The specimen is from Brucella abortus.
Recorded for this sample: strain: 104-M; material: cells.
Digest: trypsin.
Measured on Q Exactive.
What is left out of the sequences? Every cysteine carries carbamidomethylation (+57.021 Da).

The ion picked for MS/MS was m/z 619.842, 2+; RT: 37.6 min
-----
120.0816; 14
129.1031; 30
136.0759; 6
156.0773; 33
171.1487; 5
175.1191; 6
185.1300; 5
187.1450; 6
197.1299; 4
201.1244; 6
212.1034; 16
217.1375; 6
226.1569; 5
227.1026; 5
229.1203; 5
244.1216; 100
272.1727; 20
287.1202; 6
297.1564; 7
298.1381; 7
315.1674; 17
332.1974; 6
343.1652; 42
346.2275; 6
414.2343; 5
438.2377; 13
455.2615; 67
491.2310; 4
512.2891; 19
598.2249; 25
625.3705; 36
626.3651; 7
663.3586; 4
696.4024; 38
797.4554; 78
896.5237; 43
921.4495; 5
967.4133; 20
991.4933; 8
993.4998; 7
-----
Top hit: GGEVVTAGLPNPK (0.90)
Mods: none | Intensity explained: 53% | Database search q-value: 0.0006 | Protein: Alcohol dehydrogenase, zinc-containing (BruAb2_0800, Q577J1) | Protein positions: 285-297 | Species: Brucella abortus | Stretches of unproven order: G1-V4, G8-L9, P10-K13
Fragment assignments: 129.1031 -> y1-H2O | 201.1244 -> int VT | 212.1034 -> int PN | 226.1569 -> y2-H2O | 229.1203 -> int EV | 315.1674 -> a4 | 343.1652 -> b4 | 438.2377 -> y4-NH3 | 455.2615 -> y4 | 625.3705 -> y6 | 696.4024 -> y7 | 797.4554 -> y8 | 896.5237 -> y9